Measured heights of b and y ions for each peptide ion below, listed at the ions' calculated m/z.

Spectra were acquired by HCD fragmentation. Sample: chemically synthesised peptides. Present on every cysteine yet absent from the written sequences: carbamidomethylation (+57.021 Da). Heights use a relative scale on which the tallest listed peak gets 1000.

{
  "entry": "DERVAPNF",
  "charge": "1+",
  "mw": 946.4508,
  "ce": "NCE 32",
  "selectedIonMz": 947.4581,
  "masses": [280.1292, 377.1819, 401.1779, 500.2463, 571.2834, 703.3886, 782.3792, 832.4312],
  "heights": [105, 406, 206, 98, 151, 95, 89, 1000],
  "ion": ["y2", "y3", "b3", "b4", "b5", "y6", "b7", "y7"]
}

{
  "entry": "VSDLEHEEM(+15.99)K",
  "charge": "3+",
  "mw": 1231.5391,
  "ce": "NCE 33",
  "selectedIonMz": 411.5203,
  "masses": [147.1128, 187.1077, 294.1482, 345.1498, 409.6711, 423.1908, 466.2131, 523.7266, 552.2334, 567.2426, 689.2923, 818.3349, 931.4189],
  "heights": [764, 224, 474, 400, 194, 165, 456, 448, 340, 1000, 799, 342, 196],
  "ion": ["y1", "b2", "y2", "y5^2", "y6^2", "y3", "y7^2", "y8^2", "y4", "y9^2", "y5", "y6", "y7"]
}

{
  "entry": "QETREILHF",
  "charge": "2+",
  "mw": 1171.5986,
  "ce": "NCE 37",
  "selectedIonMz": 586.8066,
  "masses": [166.0863, 303.1452, 504.2671, 644.2998, 757.3839, 870.4680],
  "heights": [280, 600, 128, 234, 428, 1000],
  "ion": ["y1", "y2", "b8^2", "b5", "b6", "b7"]
}

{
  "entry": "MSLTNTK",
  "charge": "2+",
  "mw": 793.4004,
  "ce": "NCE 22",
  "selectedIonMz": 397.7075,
  "masses": [147.1128, 219.0798, 248.1605, 288.6712, 332.1638, 362.2034, 463.2511, 576.3351, 663.3672],
  "heights": [35, 208, 12, 13, 11, 24, 167, 504, 1000],
  "ion": ["y1", "b2", "y2", "y5^2", "b3", "y3", "y4", "y5", "y6"]
}

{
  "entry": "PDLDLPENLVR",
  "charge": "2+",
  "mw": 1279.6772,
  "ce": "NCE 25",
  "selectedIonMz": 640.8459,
  "masses": [175.1190, 213.0870, 326.1711, 441.1980, 554.2820, 727.4097, 780.3774, 840.4938, 955.5208, 1068.6047, 1183.6317],
  "heights": [116, 377, 263, 369, 391, 1000, 68, 206, 221, 167, 125],
  "ion": ["y1", "b2", "b3", "b4", "b5", "y6", "b7", "y7", "y8", "y9", "y10"]
}

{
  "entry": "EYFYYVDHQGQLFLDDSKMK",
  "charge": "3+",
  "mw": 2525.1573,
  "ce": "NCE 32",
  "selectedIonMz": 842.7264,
  "masses": [147.1128, 278.1533, 293.1132, 406.2483, 440.1816, 492.2469, 493.2803, 548.7890, 603.2449, 608.3073, 705.3583, 723.3342, 773.8878, 831.4012, 836.4182, 880.9354, 962.4671, 983.4866, 1043.9988, 1096.5707, 1117.5330, 1281.6508, 1409.7094],
  "heights": [178, 307, 1000, 136, 295, 36, 509, 39, 42, 311, 47, 604, 367, 287, 625, 325, 694, 723, 513, 245, 451, 370, 53],
  "ion": ["y1", "y2", "b2", "y3", "b3", "y8^2", "y4", "y9^2", "b4", "y5", "y12^2", "y6", "y13^2", "y14^2", "y7", "y15^2", "y16^2", "y8", "y17^2", "y9", "y18^2", "y11", "y12"]
}

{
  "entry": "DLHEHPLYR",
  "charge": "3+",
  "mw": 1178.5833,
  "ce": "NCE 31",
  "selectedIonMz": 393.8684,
  "masses": [175.1190, 229.1183, 274.6632, 316.6430, 338.1823, 343.1927, 366.1772, 407.7140, 451.2664, 476.2434, 495.2198, 548.3191, 632.2787, 685.3780, 814.4206],
  "heights": [340, 62, 1000, 82, 461, 68, 221, 62, 550, 390, 233, 888, 136, 292, 129],
  "ion": ["y1", "b2", "y4^2", "b5^2", "y2", "y5^2", "b3", "y6^2", "y3", "y7^2", "b4", "y4", "b5", "y5", "y6"]
}

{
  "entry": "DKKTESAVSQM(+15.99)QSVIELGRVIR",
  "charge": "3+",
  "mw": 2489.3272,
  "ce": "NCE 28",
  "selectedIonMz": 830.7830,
  "masses": [175.1190, 244.1292, 288.2030, 372.2242, 473.2718, 602.3144, 689.3464, 760.3835, 772.9325, 816.4485, 859.4520, 865.9827, 945.0173, 946.4840, 1009.5386, 1060.0624, 1124.1099],
  "heights": [318, 187, 82, 192, 122, 137, 96, 128, 186, 324, 108, 263, 400, 113, 373, 1000, 223],
  "ion": ["y1", "b2", "y2", "b3", "b4", "b5", "b6", "b7", "y13^2", "y14^2", "b8", "y15^2", "y17^2", "b9", "y18^2", "y19^2", "y20^2"]
}

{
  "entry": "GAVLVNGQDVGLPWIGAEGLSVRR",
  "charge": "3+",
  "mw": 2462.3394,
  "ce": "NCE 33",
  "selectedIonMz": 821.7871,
  "masses": [129.0659, 175.1190, 228.1343, 341.2183, 440.2867, 472.7672, 670.8753, 687.4260, 727.4174, 755.9281, 805.4623, 862.9758, 927.0051, 944.5272, 955.5157, 1012.5372, 1062.0714, 1118.6135, 1340.7433],
  "heights": [20, 97, 682, 372, 77, 31, 246, 57, 47, 327, 493, 233, 105, 30, 486, 1000, 509, 141, 29],
  "ion": ["b2", "y1", "b3", "b4", "b5", "y9^2", "y12^2", "y6", "y13^2", "y14^2", "y15^2", "y16^2", "y17^2", "y9", "y18^2", "y19^2", "y20^2", "y21^2", "y12"]
}